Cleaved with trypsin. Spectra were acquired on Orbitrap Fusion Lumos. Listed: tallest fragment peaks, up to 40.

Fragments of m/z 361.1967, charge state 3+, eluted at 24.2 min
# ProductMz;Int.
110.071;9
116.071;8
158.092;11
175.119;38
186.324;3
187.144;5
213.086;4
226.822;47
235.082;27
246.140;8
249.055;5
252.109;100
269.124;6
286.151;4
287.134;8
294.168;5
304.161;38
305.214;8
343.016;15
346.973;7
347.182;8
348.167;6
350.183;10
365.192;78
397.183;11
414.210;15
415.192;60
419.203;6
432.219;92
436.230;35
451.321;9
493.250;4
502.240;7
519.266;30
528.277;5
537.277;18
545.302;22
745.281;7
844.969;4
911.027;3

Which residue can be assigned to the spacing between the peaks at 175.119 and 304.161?
The gap equals 129.042 and corresponds to glutamate (E), which has a residue mass of 129.043.

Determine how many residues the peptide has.
Number of residues: 9.

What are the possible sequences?
* NHIATLQER (prob. 0.99)

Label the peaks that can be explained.
252.109 (b(2)), 432.219 (y(3)), 365.192 (b(3)), 415.192 (y(3)-17), 304.161 (y(2)), 175.119 (y(1)), 436.230 (b(4)), 519.266 (b(5)-18), 235.082 (b(2)-17), 545.302 (y(4)), 537.277 (b(5)), 414.210 (y(3)-18), 158.092 (y(1)-17), 110.071 (immonium H), 347.182 (b(3)-18), 287.134 (y(2)-17), 348.167 (b(3)-17), 419.203 (b(4)-17), 528.277 (y(4)-17), 286.151 (y(2)-18)

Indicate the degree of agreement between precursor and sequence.
theoretical_mz=361.1965; error=+0.6 ppm.

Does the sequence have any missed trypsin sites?
Count: 0.

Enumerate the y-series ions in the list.
y1, y2, y3 and y4.

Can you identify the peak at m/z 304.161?
Ion y(2) is the peak at m/z 304.161: the last 2 residues (ER), charge 1+.